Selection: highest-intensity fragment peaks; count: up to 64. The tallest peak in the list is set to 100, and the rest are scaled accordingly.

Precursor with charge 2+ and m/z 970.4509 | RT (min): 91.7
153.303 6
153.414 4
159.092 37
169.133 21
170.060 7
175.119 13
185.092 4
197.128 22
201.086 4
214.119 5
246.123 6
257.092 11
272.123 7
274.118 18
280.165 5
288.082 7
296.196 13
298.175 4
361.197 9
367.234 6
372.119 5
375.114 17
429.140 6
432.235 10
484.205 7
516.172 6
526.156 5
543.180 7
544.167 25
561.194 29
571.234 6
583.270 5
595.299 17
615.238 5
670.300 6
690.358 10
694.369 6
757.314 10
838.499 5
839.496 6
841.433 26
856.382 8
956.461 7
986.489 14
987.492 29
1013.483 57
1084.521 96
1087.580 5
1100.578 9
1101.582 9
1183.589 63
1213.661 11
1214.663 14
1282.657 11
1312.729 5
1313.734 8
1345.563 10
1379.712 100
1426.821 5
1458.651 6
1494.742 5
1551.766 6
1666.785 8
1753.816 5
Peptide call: WSN[Deamidated]GDPVVAGDFVYAWR (prob. 99%)
Mods: deamidation on N3; Chemical formula: C91H122N22O26; Monoisotopic mass: 1938.8901 Da; Precursor mass error: -1.5 ppm; Intensity explained: 75%; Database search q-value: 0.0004; Order not shown by the fragments: none
Fragment assignments:
m/z 175.119: y1
m/z 361.197: y2
m/z 432.235: y3
m/z 595.299: y4
m/z 694.369: y5
m/z 841.433: y6
m/z 956.461: y7
m/z 1013.483: y8
m/z 1084.521: y9
m/z 1183.589: y10
m/z 1282.657: y11
m/z 1379.712: y12
m/z 690.358: y12(2+)
m/z 1494.742: y13
m/z 1551.766: y14
m/z 1666.785: y15
m/z 1753.816: y16
m/z 274.118: b2
m/z 561.194: b5
m/z 757.314: b7
m/z 856.382: b8
m/z 372.119: b3-17
m/z 429.140: b4-17
m/z 543.180: b5-18
m/z 544.167: b5-17
m/z 246.123: a2
m/z 169.133: PV-28 internal
m/z 197.128: PV internal
m/z 288.082: N[Deamidated]GD internal
m/z 296.196: PVV internal
m/z 367.234: PVVA internal
m/z 375.114: SN[Deamidated]GD internal
m/z 159.092: immonium W

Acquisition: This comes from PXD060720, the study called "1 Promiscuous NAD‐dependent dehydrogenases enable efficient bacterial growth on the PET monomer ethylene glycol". This one is from Paracoccus denitrificans SD1. Recorded for this sample: material: cells. The proteins were cleaved with trypsin. MS2 spectra: HCD, acquired on Orbitrap Exploris 480.